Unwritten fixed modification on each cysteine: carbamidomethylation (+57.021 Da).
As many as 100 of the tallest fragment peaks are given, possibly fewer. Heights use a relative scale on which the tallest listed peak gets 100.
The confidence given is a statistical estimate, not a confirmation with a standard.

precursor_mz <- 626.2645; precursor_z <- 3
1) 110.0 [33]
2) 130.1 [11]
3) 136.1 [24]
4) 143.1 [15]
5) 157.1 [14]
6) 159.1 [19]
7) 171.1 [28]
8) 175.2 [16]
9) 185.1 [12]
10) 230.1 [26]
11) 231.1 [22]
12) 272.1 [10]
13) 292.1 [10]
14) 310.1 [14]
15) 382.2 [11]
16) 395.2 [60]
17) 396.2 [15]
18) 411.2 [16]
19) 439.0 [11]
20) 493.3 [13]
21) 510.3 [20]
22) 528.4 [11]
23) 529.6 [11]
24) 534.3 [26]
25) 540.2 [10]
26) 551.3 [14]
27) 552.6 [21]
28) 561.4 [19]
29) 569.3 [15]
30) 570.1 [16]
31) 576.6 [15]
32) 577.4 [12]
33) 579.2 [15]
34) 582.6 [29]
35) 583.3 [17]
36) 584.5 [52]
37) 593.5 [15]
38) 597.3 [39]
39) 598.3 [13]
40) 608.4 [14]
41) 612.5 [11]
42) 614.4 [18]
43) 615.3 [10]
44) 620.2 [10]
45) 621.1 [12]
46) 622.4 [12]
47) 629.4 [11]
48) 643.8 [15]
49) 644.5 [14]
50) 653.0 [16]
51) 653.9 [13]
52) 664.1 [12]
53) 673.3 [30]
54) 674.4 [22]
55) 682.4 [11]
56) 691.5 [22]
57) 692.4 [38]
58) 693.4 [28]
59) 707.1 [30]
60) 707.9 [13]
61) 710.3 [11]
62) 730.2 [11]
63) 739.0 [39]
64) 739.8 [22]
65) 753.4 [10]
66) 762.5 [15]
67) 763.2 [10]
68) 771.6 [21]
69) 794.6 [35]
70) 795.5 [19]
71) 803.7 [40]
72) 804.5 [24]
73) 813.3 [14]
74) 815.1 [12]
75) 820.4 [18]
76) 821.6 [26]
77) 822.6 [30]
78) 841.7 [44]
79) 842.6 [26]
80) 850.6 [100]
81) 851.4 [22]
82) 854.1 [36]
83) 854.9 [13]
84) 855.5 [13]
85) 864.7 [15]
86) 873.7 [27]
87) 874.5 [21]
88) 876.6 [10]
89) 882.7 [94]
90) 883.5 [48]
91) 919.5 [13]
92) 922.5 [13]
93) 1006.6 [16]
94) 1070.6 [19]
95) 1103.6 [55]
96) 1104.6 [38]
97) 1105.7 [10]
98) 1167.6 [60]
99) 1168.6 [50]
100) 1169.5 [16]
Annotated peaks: 175.2 -> y1+ +R; 395.2 -> y3+ +GY; 510.3 -> y4+ +D; 673.3 -> y5+ +Y; 820.4 -> y6+ +M(+15.99); 1167.6 -> y9+ +PSY; 584.5 -> y9++; 653.0 -> y10++ +H; 739.0 -> y12++ +GD; 803.7 -> y13++ +E; 854.1 -> y14++ +T; 882.7 -> y15++ +G; 171.1 -> b2+ +LG; 272.1 -> b3+ +T; 157.1 -> y1-H2O+; 692.4 -> b7-H2O+; 143.1 -> a2+; 710.3 -> b7+ or y11++; 110.0 -> H immonium; 136.1 -> Y immonium; 396.2 -> y3+ iso1; 1168.6 -> y9+ iso1
Peptide: LGTEGDHPSYM(+15.99)YDGYR (prob. 99%)
Chemical formula: C81H113N21O29S; Theoretical neutral mass: 1875.7734 Da; Backbone bonds with an ion: 11 of 15; Measured neutral mass: 1875.772 Da

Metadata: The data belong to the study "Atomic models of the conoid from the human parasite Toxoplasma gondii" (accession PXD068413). In terms of species, the sample is from Toxoplasma gondii. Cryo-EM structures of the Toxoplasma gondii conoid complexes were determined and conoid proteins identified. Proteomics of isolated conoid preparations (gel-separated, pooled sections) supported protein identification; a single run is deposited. Digestion was done with trypsin. Mass spectrometer used: Orbitrap Eclipse. Fragment tolerance: 0.5 m/z.